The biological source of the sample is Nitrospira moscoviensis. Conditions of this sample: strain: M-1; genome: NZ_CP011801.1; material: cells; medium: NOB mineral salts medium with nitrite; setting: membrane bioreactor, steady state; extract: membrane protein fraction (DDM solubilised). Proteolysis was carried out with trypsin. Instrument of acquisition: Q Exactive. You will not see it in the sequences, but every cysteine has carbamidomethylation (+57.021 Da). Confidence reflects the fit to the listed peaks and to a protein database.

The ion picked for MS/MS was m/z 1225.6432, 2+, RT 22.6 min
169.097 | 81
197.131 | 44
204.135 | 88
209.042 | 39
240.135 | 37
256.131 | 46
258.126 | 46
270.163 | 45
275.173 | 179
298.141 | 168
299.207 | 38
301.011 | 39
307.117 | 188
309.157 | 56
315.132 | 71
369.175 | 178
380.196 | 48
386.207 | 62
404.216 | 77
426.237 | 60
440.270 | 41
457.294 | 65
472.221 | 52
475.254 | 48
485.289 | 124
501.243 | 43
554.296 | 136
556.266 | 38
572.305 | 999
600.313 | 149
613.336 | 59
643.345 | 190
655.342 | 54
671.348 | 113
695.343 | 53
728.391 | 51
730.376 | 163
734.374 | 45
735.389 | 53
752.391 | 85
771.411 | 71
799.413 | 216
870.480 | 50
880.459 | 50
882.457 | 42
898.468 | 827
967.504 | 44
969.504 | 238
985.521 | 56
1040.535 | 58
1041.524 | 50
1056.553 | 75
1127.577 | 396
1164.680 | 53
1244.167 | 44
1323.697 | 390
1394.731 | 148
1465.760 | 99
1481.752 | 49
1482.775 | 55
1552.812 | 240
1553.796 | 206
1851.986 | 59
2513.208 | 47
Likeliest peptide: KAWVDAGAVSAAPVSAAPASAPAEAGK (0.99)
PTMs: none
Formula: C108H172N30O35
Explained intensity: 79%
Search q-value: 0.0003
Protein's organism: Nitrospira moscoviensis
Observed mass: 2449.272 Da
Order not fixed by the main ion series: K1-V4, G7-A8, P13-V14, P18-A19, G26-K27
Peak identities: int AP 169.097; int PV 197.131; y2 204.135; int AAP 240.135; int PAS 256.131; int AW 258.126; y3 275.173; int PAE 298.141; int DAGA 315.132; int APAE 369.175; y4-H2O 386.207; y4 404.216; int PVSAA 426.237; a4 457.294; int AWVD 472.221; y5 475.254; b4 485.289; y6-H2O 554.296; y6 572.305; b5 600.313; y7 643.345; b6 671.348; y8 730.376; b8 799.413; a9 870.480; b9-H2O 880.459; b9 898.468; b10-H2O 967.504; y11 969.504; b10 985.521; y12 1040.535; b11 1056.553; b12 1127.577; b14 1323.697; y16 1394.731; y17 1465.760; b16 1481.752; b17 1552.812